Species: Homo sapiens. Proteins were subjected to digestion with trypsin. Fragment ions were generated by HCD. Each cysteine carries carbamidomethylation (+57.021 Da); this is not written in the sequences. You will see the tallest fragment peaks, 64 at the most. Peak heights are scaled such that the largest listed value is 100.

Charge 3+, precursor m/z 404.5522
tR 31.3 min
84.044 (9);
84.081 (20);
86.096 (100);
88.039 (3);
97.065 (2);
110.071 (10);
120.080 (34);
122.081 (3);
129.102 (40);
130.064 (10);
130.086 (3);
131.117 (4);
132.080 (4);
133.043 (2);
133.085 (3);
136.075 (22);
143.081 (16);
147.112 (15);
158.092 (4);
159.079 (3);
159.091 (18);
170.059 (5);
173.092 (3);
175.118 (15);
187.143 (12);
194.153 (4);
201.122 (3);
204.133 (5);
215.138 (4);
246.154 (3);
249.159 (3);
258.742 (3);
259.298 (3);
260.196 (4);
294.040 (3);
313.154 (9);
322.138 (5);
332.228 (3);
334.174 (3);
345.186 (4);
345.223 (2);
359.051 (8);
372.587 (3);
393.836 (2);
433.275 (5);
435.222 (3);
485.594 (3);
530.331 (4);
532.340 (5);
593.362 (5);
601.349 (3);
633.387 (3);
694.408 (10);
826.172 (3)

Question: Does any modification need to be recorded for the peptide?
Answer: No.

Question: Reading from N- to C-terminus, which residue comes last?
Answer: Lysine (K).

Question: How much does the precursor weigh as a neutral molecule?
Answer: 1210.635 Da, from (m/z − 1.00728) × 3.

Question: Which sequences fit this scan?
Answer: WSASFTVTKGK - 99%

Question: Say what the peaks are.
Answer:
| m/z | ion |
|---|---|
| 129.102 | y1-H2O |
| 120.080 | imm(F) |
| 84.081 | imm(K-NH3) |
| 159.091 | imm(W) |
| 147.112 | y1 |
| 433.275 | y4 |
| 532.340 | y5 |
| 204.133 | y2 |
| 633.387 | y6 |
| 332.228 | y3 |
| 130.086 | y1-NH3 |

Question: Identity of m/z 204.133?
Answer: That peak, m/z 204.133, is y2: the last 2 residues (GK), charge 1+.

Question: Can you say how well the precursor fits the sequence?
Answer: Calculated m/z: 404.5522; error: +0.1 ppm.